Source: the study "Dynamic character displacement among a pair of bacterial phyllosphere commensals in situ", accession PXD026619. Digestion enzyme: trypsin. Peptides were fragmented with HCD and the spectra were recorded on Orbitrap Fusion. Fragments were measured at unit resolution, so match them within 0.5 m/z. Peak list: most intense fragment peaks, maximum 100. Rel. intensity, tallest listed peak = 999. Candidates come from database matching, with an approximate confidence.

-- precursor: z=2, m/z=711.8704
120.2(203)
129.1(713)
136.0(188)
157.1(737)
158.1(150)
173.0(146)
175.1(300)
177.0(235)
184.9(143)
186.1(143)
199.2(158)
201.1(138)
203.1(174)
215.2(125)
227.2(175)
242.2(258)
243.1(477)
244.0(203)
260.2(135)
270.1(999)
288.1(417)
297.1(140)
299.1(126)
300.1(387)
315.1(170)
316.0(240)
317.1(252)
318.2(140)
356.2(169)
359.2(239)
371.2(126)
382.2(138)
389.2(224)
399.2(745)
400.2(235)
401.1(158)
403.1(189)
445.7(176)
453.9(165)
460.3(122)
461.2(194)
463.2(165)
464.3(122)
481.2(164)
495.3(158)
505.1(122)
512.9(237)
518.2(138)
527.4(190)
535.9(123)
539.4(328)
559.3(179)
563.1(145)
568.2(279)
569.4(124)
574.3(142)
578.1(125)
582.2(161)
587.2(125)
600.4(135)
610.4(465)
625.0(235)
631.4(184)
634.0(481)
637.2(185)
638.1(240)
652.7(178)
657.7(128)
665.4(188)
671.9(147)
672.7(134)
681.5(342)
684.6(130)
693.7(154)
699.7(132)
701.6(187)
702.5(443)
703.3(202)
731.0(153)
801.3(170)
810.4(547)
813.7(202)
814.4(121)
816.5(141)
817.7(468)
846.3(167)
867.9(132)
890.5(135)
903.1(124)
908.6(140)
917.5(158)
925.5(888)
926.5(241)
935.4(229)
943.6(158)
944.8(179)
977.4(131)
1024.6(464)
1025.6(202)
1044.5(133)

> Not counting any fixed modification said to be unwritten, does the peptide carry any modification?
Affirmative: carbamylation on the N-terminus.

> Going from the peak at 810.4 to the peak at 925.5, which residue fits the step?
The gap amounts to 115.1; the matching residue is aspartate (D) at residue mass 115.0.

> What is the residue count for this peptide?
Peptide length = 12 residues.

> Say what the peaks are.
- y1, 175.1
- y2, 288.1
- y4, 539.4
- y5, 610.4
- y6, 681.5
- y7, 810.4
- y8, 925.5
- y8 2+, 463.2
- y9, 1024.6
- y9 2+, 512.9
- y11 2+, 634.0
- b1, 157.1
- b2, 270.1
- b3, 399.2
- a1, 129.1
- a2, 242.2
- a3, 371.2
- prec-H2O 2+, 702.5
- b3 M+1, 400.2
- y8 M+1, 926.5
- y9 M+1, 1025.6

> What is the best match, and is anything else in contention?
[+43.0058]-LLEVDEAANHIR
Match confidence: high, 90%

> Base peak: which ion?
The signal at m/z 270.1 is annotated b2: the first 2 residues (LL), charge 1+.

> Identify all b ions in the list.
b1, b2 and b3.

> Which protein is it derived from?
Cell division protein FtsZ (ftsZ, A0A7Y7UPH8, Sphingomonas sanguinis), residues 276 to 287; it is shared, with other genes numbering 2.

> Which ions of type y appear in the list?
y1, y2, y4, y5, y6, y7, y8, y9 and y11.